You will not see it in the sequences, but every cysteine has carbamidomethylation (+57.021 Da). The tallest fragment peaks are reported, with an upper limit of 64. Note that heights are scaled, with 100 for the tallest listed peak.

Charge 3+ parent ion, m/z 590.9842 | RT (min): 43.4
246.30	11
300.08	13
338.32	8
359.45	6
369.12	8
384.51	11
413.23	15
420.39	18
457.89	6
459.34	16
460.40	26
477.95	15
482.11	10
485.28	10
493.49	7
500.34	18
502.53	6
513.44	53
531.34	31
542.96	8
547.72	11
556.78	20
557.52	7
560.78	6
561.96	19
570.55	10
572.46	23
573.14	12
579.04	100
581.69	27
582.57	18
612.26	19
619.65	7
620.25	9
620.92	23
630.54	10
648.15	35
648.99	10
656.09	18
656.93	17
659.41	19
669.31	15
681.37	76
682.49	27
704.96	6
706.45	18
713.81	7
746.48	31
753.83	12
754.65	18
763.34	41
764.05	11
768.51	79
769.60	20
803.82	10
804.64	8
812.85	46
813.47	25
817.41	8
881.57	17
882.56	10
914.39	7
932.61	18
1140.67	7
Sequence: HVVFGEVADASSLNVVK [0.99]
Modified residues: none
Explained intensity: 41%
Backbone bonds with an ion: 11 of 16
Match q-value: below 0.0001
Residues the ladder does not order: H1-E6
Fragment matches:
768.51 b(7)
513.44 b(10)++
812.85 b(16)++
763.34 b(15)++
648.15 b(13)-H2O++
746.48 y(7)
572.46 y(5)
769.60 b(7) iso1
556.78 b(11)++
659.41 y(6)
932.61 y(9)
754.65 b(15)-H2O++
420.39 b(8)++
459.34 y(4)
477.95 b(9)++
669.31 b(6)
246.30 y(2)
493.49 y(10)-H2O++
713.81 b(14)++
457.89 y(9)-H2O++
502.53 y(10)++
704.96 b(14)-H2O++

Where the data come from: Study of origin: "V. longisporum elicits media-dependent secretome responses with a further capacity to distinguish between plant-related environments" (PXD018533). The sample originates from Verticillium longisporum. The sample: strain: Vl43; material: culture supernatant (exoproteome); medium: simulated xylem medium; time: 4 days in test medium after 4 days pre-culture. Cleaved with trypsin. Peptides were fragmented with CID and the spectra were recorded on LTQ Orbitrap Velos. Fragment m/z values are accurate only to about 0.5.